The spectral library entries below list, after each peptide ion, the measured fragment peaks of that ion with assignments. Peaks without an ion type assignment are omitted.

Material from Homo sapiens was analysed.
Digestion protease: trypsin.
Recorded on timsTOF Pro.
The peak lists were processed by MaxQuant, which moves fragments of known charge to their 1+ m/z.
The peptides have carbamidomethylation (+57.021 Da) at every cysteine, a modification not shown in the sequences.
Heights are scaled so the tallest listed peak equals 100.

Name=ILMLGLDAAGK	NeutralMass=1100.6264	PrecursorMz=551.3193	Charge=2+
# m/z|norm. int. %|label
227.177|2.9|b2
245.130|3.2|LM internal
284.199|1.4|LGL internal
302.154|2.3|MLG internal
346.209|11.7|y4
357.177|5.0|GLDA internal
399.225|3.6|LGLD internal
415.235|2.5|LMLG internal
461.236|11.9|y5
574.320|11.5|y6
631.342|85.9|y7
744.427|66.9|y8
875.467|100.0|y9
988.552|8.7|y10
END
Certainty: firm